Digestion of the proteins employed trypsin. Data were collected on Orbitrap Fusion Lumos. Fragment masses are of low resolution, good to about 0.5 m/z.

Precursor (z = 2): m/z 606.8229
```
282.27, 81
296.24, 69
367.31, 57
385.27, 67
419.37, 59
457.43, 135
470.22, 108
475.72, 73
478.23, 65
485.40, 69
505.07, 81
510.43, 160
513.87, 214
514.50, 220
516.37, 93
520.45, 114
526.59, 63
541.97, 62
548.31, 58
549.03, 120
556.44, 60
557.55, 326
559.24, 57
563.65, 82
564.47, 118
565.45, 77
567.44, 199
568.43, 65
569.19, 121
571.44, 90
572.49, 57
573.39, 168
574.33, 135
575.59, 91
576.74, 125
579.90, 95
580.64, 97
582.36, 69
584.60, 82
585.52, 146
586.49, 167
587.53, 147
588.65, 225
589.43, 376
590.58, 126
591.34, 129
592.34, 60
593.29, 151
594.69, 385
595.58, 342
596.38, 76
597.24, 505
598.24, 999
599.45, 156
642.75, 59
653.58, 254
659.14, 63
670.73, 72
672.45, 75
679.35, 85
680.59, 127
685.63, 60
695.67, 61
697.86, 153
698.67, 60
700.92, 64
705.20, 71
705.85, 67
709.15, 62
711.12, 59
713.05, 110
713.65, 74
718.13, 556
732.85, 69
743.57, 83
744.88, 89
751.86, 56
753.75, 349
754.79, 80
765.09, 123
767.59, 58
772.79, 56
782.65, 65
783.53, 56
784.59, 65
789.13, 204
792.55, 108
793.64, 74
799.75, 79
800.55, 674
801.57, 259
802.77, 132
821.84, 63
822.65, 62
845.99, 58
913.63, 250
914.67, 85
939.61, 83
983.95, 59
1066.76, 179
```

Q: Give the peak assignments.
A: 282.27 -> b3-18, 457.43 -> y7(2+), 470.22 -> y3, 513.87 -> y8(2+), 557.55 -> y9(2+), 567.44 -> y4-18, 585.52 -> y4, 598.24 -> prec-18(2+), 743.57 -> b7, 800.55 -> y6, 801.57 -> y6 iso1, 913.63 -> y7, 914.67 -> y7 iso1, 1066.76 -> b9

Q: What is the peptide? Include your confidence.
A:
1) VSLLSQDWHK (confidence 99%)

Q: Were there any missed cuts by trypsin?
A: No site was missed.

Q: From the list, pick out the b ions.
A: b7 and b9.